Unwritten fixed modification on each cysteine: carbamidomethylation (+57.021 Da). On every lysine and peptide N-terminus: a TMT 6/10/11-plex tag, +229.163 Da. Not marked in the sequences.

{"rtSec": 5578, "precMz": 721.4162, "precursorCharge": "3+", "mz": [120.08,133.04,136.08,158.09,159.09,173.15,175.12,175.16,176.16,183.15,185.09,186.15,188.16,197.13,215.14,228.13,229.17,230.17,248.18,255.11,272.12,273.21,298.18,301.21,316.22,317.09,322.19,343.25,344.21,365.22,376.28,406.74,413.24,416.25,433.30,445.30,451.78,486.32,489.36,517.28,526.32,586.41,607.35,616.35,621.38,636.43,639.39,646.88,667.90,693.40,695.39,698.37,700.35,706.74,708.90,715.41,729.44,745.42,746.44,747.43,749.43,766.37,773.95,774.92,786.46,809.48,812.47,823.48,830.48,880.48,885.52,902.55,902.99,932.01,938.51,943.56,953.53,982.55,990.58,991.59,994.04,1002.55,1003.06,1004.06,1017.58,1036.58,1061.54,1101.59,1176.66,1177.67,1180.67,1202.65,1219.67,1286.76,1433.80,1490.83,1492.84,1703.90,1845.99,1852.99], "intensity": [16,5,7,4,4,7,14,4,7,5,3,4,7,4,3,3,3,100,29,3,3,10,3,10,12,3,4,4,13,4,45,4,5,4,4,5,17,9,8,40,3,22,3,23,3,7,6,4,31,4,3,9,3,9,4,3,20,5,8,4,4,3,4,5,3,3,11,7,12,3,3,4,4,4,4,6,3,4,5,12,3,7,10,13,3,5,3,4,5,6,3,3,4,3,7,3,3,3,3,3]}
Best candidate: ATDVLTITTDRCPLK
Probability correct: 0.99
Calculated monoisotopic mass: 2161.2182 Da
Intensity explained: 47%
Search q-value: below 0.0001
Protein: Small ribosomal subunit protein mS35 (Mrps35, Q8BJZ4)
Order not fixed by the main ion series: T2-D3
Ions assigned:
* 133.04 = immonium C(cam)
* 230.17 = tag ion
* 273.21 = a1
* 301.21 = b1
* 376.28 = y1
* 451.78 = y5++
* 489.36 = y2
* 517.28 = b3
* 586.41 = y3
* 616.35 = b4
* 708.90 = b11++
* 715.41 = parent-H2O+++
* 729.44 = b5
* 746.44 = y4
* 773.95 = y11++
* 812.47 = b6-H2O
* 823.48 = y12++
* 830.48 = b6
* 885.52 = y5-NH3
* 902.55 = y5
* 943.56 = b7
* 1017.58 = y6
* 1101.59 = y7-NH3
* 1202.65 = y8-NH3
* 1219.67 = y8
* 1433.80 = y10

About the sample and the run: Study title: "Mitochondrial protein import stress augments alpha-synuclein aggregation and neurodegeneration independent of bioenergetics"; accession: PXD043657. This sample is of Mus musculus origin. Conditions of this sample: material: spinal cord, Triton X-100 insoluble fraction; extract: 0.5% Triton X-100 insoluble fraction. The peptides come from proteins digested with trypsin. Instrument used: Orbitrap Fusion Lumos.